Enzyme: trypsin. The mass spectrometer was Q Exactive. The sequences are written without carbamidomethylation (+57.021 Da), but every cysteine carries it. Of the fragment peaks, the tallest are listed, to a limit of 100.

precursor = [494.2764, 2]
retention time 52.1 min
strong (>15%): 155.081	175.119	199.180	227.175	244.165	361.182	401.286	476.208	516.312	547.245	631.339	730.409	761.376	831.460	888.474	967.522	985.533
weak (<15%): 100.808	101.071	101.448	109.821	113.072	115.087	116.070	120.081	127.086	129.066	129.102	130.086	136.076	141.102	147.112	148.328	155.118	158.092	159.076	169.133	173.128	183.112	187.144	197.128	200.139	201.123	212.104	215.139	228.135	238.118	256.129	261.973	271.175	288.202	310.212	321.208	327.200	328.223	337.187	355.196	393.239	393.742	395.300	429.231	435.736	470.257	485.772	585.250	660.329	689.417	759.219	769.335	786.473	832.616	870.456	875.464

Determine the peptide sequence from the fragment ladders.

The precursor at m/z 494.2764, charge 2+, has a neutral mass of 986.538 Da.

y series, C-terminal end first, starting from the mass of water plus a proton (19.018):
y1 175.119: +156.101 = R
y 361.182: +186.063 = a gap that fits W, or A + D, or E + G (order open)
y 476.208: +115.026 = tentatively D
y 547.245: +71.037 = A
y 660.329: +113.084 = L/I
y 761.376: +101.047 = T
Delta (MH+ - last y): 226.17 = tentatively L/I + L/I

From a start of one proton (1.007), the b ions read from the N-terminal end:
b2 227.175: +226.168 = tentatively L/I + L/I
b3 328.223: +101.048 = T

What the steps support is (226.168 Da)TLA(115.026 Da)(186.063 Da)R; they leave the rest open. L = Leu or Ile.

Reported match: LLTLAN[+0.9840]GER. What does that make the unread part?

LL weighs 226.168, for the gap of 226.168.
N[+0.9840] weighs 115.027, for the gap of 115.026.
GE weighs 186.064, for the gap of 186.063.
The whole peptide comes to 986.540 Da, against 986.538 measured.

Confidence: confident
Fragment matches: y1 = 175.119; y3 = 361.182; y4 = 476.208; y5 = 547.245; y6 = 660.329; y7 = 761.376; b2 = 227.175; b3 = 328.223; y1-17 = 158.092; b3-18 = 310.212; a2 = 199.180